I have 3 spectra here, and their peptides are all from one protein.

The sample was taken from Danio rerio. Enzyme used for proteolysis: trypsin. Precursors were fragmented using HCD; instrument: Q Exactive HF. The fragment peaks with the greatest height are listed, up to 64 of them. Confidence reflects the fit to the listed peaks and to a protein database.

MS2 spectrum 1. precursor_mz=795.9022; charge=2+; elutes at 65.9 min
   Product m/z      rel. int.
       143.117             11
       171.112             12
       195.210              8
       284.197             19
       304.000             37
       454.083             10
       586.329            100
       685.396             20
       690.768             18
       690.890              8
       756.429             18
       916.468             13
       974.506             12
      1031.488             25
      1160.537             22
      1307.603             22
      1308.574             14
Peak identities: 586.329 y5 | 685.396 y6 +V | 756.429 y7 +A | 916.468 y8 +C(+57.02) | 1031.488 y9 +D | 1160.537 y10 +E | 1307.603 y11 +F | 171.112 b2 +AV | 284.197 b3 +I | 143.117 a2
What it could be:
#1 AVIFEDC(+57.02)AVPVTNR | 99%

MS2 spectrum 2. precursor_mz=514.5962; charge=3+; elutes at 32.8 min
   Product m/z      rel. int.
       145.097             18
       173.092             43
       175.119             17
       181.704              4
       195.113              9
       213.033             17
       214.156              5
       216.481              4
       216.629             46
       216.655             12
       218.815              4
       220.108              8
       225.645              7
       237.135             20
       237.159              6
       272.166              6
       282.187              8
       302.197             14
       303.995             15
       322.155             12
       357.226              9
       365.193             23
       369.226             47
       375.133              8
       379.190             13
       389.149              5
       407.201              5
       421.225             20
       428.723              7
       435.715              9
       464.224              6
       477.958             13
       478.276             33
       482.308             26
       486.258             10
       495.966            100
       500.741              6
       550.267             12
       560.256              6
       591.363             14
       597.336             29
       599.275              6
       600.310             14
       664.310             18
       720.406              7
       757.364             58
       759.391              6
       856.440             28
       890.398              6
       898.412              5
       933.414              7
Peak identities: 175.119 y1 +R | 322.155 y2 +M(+15.99) | 421.225 y3 +V | 550.267 y4 +E | 664.310 y5 +N | 237.135 b2 +VH | 365.193 b3 +Q | 478.276 b4 +I | 591.363 b5 +L | 720.406 b6 +E | 357.226 y3-CH4SO | 600.310 y5-CH4SO | 933.414 y8-H2O
What it could be:
#1 VHQILEGTNEVM(+15.99)R | 99%
Likely also present: TAVC(+57.02)DIPPR, charge 2, m/z 514.76; its peaks: 173.092 b2 | 369.226 y3 | 482.308 y4 | 597.336 y5 | 757.364 y6 | 856.440 y7

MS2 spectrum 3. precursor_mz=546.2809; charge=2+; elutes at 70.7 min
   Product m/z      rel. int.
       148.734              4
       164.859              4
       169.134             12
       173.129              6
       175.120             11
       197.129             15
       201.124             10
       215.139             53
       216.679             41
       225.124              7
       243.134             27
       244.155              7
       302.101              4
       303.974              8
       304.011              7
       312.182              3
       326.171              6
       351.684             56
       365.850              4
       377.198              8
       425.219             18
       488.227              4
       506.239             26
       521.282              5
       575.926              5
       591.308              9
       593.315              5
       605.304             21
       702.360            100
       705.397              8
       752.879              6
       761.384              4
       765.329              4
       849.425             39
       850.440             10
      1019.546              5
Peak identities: 175.120 y1 +R | 377.198 y3 +AM | 506.239 y4 +E | 605.304 y5 +V | 702.360 y6 +P | 351.684 y6(2+) | 849.425 y7 +F | 425.219 y7(2+) | 243.134 b2 +EI | 488.227 y4-H2O | 225.124 b2-H2O | 215.139 a2 | 169.134 internal PV-CO | 197.129 internal PV | 326.171 internal PVE
What it could be:
#1 EIFPVEAMR | 99%

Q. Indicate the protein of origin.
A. Isobutyryl-CoA dehydrogenase, mitochondrial (acad8, Q7ZYY0).

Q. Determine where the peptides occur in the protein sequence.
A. EIFPVEAMR (73-81), AVIFEDCAVPVTNR (247-260), VHQILEGTNEVMR (395-407).

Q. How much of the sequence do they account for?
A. 36 out of 418 residues (9%).